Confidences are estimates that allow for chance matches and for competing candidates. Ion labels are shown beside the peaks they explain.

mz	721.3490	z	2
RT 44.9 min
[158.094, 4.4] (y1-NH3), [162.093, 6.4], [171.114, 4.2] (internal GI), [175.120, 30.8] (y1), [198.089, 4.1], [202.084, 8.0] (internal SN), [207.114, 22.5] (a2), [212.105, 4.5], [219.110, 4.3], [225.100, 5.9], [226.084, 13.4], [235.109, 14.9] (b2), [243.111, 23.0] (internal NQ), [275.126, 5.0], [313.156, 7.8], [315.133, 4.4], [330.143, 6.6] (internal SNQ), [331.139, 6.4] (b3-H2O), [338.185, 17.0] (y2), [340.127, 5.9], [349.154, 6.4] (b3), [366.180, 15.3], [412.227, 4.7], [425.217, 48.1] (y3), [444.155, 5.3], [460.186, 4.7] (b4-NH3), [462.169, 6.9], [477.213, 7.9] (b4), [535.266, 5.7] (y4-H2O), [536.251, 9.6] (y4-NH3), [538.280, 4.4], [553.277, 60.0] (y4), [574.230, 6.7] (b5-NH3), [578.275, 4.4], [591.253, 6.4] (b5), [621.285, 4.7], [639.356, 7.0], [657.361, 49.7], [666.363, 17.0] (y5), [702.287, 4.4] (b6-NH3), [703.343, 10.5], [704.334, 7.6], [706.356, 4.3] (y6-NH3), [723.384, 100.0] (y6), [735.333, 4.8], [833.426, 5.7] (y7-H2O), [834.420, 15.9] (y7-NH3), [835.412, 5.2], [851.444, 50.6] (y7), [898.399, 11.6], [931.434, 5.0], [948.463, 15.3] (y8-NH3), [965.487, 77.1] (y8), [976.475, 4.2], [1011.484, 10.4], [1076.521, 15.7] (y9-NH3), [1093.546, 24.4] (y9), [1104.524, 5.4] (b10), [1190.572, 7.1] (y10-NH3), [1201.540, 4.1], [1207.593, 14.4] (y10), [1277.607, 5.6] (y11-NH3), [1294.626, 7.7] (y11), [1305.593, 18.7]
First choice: FSNQNQGIQSYR
Match confidence: 99%
Modified residues: none
Precursor mass error: +6.1 ppm
Matched intensity: 73%
Bond coverage: 11 of 11
Observed mass: 1440.683 Da

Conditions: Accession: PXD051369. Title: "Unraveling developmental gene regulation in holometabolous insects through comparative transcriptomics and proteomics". Source organism: Bombyx mori. Conditions of this sample: material: whole animal; time: egg, freshly laid (white); stage: egg. Protease for the digest: trypsin. Instrument: Orbitrap Exploris 480 (fragmentation by HCD).